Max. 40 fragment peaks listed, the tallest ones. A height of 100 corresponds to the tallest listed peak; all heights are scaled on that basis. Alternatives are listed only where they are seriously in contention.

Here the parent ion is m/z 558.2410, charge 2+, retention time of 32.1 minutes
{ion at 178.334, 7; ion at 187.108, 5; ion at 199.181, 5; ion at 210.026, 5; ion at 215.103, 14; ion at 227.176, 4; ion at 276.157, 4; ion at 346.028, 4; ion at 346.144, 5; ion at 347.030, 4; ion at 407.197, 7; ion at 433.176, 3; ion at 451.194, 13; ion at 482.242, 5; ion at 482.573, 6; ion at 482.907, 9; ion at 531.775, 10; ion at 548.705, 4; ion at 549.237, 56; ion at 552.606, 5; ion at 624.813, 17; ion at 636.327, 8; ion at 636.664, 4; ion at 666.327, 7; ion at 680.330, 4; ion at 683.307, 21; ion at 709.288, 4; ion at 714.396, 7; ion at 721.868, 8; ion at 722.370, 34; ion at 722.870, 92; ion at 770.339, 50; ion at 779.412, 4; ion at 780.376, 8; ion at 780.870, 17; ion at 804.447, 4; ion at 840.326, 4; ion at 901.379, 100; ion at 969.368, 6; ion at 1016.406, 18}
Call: VDMSEFMEK - 0.99
Precursor error: -0.0 ppm
Bond coverage: 7 of 8
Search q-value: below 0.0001
Observed mass: 1114.467 Da
Ions assigned:
mz,ion
901.379,y7
549.237,prec-H2O 2+
770.339,y6
683.307,y5
1016.406,y8
215.103,b2
451.194,y7 2+
407.197,y3
969.368,b8
346.144,b3
187.108,a2
840.326,b7
709.288,b6
276.157,y2
433.176,b4

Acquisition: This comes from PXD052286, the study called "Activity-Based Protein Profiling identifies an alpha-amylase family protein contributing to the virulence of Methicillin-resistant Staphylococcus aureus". Material from Staphylococcus aureus was analysed. Proteolytic enzyme: trypsin. Instrument and fragmentation method: LTQ Orbitrap, CID.